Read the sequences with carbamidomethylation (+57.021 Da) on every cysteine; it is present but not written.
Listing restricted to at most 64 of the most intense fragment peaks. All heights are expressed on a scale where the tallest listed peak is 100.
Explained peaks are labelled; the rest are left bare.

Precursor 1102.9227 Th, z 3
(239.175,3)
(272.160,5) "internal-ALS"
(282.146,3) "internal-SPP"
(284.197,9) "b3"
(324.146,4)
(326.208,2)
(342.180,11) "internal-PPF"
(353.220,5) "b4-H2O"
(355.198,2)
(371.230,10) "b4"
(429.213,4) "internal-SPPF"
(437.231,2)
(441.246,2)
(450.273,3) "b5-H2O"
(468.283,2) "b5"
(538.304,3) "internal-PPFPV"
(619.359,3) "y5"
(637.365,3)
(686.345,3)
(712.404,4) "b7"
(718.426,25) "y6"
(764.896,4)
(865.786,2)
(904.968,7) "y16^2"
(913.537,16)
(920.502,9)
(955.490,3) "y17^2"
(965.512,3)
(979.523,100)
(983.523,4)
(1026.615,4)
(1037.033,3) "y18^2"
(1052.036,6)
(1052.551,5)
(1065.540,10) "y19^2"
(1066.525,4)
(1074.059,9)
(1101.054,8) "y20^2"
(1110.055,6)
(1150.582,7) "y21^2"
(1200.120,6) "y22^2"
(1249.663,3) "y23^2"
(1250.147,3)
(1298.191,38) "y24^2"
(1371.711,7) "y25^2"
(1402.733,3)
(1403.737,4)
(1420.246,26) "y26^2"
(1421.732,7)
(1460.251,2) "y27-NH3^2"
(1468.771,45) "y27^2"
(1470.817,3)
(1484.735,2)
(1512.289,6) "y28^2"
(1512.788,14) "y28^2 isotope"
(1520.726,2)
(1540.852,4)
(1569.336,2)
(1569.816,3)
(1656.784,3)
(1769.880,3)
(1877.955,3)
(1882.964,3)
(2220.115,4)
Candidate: VALSPPFPVVVAGYTPPRPEAEQADVPLYAR - very high
Formula: C154H236N38O43
Calculated monoisotopic mass: 3305.7448 Da
Cleavages seen: 15 of 30
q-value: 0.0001
Protein match: Neutral/alkaline non-lysosomal ceramidase N-terminal domain-containing protein (MXAN_1104, Q1DDA9)
Organism: Myxococcus xanthus
Neutral mass: 3305.746 Da

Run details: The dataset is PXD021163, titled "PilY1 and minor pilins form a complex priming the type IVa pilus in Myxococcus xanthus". Taxonomy: Myxococcus xanthus DK 1622. Digestion: trypsin. Acquisition instrument: Q Exactive.